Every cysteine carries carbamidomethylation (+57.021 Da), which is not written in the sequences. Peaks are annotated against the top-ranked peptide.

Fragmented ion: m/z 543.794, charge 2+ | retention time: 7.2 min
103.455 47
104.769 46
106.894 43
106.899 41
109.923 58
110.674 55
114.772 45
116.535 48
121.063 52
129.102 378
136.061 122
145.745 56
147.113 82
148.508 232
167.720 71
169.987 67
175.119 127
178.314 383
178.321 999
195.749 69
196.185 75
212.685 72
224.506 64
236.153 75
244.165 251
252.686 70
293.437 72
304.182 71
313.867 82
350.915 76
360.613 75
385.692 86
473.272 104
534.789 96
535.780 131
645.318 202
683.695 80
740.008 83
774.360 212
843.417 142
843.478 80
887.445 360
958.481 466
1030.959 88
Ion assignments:
  129.102 y1-H2O
  147.113 y1
  244.165 y2
  473.272 y4
  534.789 p-H2O 2+
  645.318 y6
  774.360 y7
  843.417 b8
  887.445 y8
  958.481 y9
Matches: {"KALEGDQTPK": "99%"}
Modifications: none
Calculated mass: 1085.5717 Da
Cleavages seen: 7 of 9
Neutral mass: 1085.573 Da
Order not fixed by the main ion series: G5-D6, Q7-T8

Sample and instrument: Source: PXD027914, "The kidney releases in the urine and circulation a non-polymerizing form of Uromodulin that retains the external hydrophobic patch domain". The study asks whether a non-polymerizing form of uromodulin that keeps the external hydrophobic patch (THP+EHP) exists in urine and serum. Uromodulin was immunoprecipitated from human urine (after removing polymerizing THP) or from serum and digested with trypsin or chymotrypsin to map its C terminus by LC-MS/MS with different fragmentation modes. The sample: organism: Homo sapiens; method: Orbitrap Fusion Lumos, trypsin digest, EThcD. The proteins were cleaved with trypsin. Ion dissociation was performed by HCD.